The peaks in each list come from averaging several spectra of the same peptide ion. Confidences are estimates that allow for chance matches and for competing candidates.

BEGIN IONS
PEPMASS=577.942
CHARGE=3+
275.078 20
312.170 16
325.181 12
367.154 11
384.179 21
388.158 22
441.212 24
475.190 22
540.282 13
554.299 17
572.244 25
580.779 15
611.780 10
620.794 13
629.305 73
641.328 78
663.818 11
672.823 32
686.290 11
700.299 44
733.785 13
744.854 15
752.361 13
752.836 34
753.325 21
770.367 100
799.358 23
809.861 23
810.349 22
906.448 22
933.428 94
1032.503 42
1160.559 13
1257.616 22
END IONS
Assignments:
312.170  y2
441.212  y3
554.299  y4
641.328  y5
770.367  y6
933.428  y7
1032.503  y8
1160.559  y9
580.779  y9++
1257.616  y10
629.305  y10++
672.823  y11++
752.836  y12++
809.861  y13++
388.158  b3
475.190  b4
572.244  b5
700.299  b6
799.358  b7
752.361  y6-H2O
620.794  y10-NH3++
663.818  y11-H2O++
275.078  int. NC(cam)
325.181  int. PQV
753.325  y12++ 13C
810.349  y13++ 13C
Assignment: LNC(cam)SPQVYESLEHR
Est. probability: 0.99
Elemental formula: C73H114N22O25S
Explained intensity: 88%

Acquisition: The sample material stems from Zea mays. The peptide ions were fragmented by CID.